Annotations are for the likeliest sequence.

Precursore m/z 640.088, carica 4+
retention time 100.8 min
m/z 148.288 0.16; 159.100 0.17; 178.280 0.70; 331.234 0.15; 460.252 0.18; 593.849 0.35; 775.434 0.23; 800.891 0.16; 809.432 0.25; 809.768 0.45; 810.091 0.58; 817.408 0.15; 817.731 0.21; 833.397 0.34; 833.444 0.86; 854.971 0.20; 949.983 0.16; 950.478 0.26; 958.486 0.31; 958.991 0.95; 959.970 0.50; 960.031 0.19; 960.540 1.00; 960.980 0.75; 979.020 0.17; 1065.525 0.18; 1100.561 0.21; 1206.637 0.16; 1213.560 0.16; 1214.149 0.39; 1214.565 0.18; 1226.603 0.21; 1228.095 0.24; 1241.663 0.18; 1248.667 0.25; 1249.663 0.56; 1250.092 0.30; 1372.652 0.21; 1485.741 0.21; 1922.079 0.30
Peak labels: z11++ at 593.849 | z22+++ at 809.432 | c7 at 817.408 | c12 at 1372.652 | c13 +L at 1485.741 | c22+++ at 810.091 | z22+++ M+1 at 809.768
Top candidate: DYPLPDVAHVTM[Oxidation]LSASQKALKEK
Chance of being right: 0.60
Other candidates: something unlisted, probability 0.40
Observed mass: 2556.323 Da

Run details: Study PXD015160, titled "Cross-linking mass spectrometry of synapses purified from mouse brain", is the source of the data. The biological material was derived from Mus musculus. Conditions of this sample: material: hippocampal synaptosomes; treatment: DSSO cross-linking. Proteins were digested with trypsin. Precursors were fragmented using ETD; instrument: LTQ Orbitrap.